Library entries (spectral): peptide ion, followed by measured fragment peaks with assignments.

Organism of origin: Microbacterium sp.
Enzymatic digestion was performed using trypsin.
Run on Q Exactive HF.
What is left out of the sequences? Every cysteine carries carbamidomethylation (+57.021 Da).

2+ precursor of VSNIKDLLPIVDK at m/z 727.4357
129.102: 54 = y1-H2O / 130.086: 25 = y1-NH3 / 147.113: 53 = y1 / 159.113: 9 = a2 /
169.097: 4 = b2-H2O / 183.149: 17 = internal LP-CO / 187.108: 14 = b2 / 200.140: 21 = internal NI-CO /
202.082: 16 = internal SN / 211.144: 23 = internal LP / 226.119: 11 / 228.134: 4 = internal NI /
229.119: 5 = internal DL / 242.186: 6 = internal IK / 244.130: 14 = y2-H2O / 245.113: 5 = y2-NH3 /
262.140: 88 = y2 / 273.155: 3 = a3 / 283.140: 26 = b3-H2O / 301.151: 64 = b3 /
310.212: 12 = internal PIV / 315.165: 5 = internal SNI / 342.202: 5 = internal DLL / 343.198: 4 = y3-H2O /
357.214: 5 = internal IKD / 361.208: 53 = y3 / 369.214: 5 / 386.240: 30 = a4 /
414.236: 17 = b4 / 425.239: 19 = internal PIVD / 443.253: 4 / 470.298: 14 = internal IKDL /
474.293: 6 = y4 / 520.818: 4 = y9²⁺ / 542.327: 3 = b5 / 553.335: 6 = y5-H2O /
571.345: 100 = y5 / 639.350: 6 = b6-H2O / 657.359: 15 = b6 / 671.376: 4 /
677.901: 6 = y12²⁺ / 680.439: 8 / 684.430: 20 = y6 / 697.426: 4 /
742.444: 4 = a7 / 752.448: 4 / 766.443: 6 / 770.439: 19 = b7 /
779.501: 9 = y7-H2O / 784.455: 7 / 797.515: 17 = y7 / 855.529: 5 = a8 /
865.519: 4 = b8-H2O / 867.487: 7 / 883.526: 51 = b8 / 894.534: 7 = y8-H2O /
912.541: 60 = y8 / 980.574: 6 = b9 / 1040.637: 66 = y9 / 1093.665: 19 = b10 /
1153.725: 12 = y10 / 1192.731: 5 = b11 / 1267.762: 3 = y11 / 1307.751: 6 = b12
Assignment confidence: almost certain